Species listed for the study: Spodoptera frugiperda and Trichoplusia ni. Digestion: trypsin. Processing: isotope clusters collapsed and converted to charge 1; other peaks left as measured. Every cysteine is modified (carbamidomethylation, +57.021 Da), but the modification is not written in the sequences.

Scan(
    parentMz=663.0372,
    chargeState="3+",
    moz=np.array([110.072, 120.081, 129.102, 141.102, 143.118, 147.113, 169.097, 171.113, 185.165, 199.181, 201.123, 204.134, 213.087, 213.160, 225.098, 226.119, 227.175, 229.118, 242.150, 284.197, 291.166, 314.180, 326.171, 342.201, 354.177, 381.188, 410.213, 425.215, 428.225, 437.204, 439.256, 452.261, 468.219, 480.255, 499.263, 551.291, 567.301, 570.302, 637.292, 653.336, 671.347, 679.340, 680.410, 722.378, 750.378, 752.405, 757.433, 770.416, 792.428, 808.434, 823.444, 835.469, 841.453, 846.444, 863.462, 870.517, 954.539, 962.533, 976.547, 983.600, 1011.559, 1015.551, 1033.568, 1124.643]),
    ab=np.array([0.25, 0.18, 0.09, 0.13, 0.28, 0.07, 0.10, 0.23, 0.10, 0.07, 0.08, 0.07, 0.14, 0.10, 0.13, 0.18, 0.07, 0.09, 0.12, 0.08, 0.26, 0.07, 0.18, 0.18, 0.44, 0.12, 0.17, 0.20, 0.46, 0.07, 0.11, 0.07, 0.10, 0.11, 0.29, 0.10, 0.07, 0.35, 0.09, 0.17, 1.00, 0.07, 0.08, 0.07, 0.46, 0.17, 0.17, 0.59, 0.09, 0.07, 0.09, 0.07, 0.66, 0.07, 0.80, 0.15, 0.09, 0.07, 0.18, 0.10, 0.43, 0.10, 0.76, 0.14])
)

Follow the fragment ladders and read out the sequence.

The 3+ precursor ion, m/z 663.0372, has neutral mass 1986.090 Da.

For the y series, read from the C-terminus and start from water plus a proton (19.018):
y1 147.113: +128.095 = K
y2 204.134: +57.021 = G
y3 291.166: +87.032 = S
y4 428.225: +137.059 = H
y5 499.263: +71.038 = A
y6 570.302: +71.039 = A
y7 671.347: +101.045 = T
y8 770.416: +99.069 = V
y9 841.453: +71.037 = A
y10 954.539: +113.086 = L/I
y11 1011.559: +57.020 = G
y12 1124.643: +113.084 = L/I
Last y -> MH+ (whole peptide): 862.45 = an unread stretch

From a start of one proton (1.007), the b ions read from the N-terminal end:
b2 169.097: +168.090 = possibly A + P
b4 425.215: +256.118 = possibly Q + Q
b6 637.292: +212.077 = possibly D + P
b7 750.378: +113.086 = L/I
b8 863.462: +113.084 = L/I
b9 976.547: +113.085 = L/I
b10 1033.568: +57.021 = G

Reading, N- to C-terminus: [168.090 Da][256.118 Da][212.077 Da]LLLGLAVTAAHSGK (unresolved stretches are given as masses). Each L may be isoleucine.

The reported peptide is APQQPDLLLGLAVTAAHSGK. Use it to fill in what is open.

- AP: calculated 168.090, observed 168.090
- QQ: calculated 256.117, observed 256.118
- PD: calculated 212.080, observed 212.077
Total: 1986.090 Da calculated, 1986.090 Da from the precursor.

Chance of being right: 0.99
Peak annotations: {"y1": 147.113, "y2": 204.134, "y3": 291.166, "y4": 428.225, "y5": 499.263, "y6": 570.302, "y7": 671.347, "y8": 770.416, "y9": 841.453, "y10": 954.539, "y11": 1011.559, "y12": 1124.643, "b2": 169.097, "b4": 425.215, "b6": 637.292, "b7": 750.378, "b8": 863.462, "b9": 976.547, "b10": 1033.568, "y1-H2O": 129.102, "y4-H2O": 410.213, "y7-H2O": 653.336, "y8-H2O": 752.405, "y9-H2O": 823.444, "b10-H2O": 1015.551, "a2": 141.102, "a7": 722.378, "a8": 835.469, "int(LG-CO)": 143.118, "int(LG)": 171.113, "int(LL-CO)": 199.181, "int(VT)": 201.123, "int(PD)": 213.087, "int(HS)": 225.098, "int(PQ)": 226.119, "int(LL)": 227.175, "int(DL)": 229.118, "int(GLA)": 242.150, "int(LLG)": 284.197, "int(PDL)": 326.171, "int(DLL)": 342.201, "int(PQQ)": 354.177, "int(TAAH)": 381.188, "int(PDLL)": 439.256, "int(PQQPDL)": 679.340, "imm H": 110.072}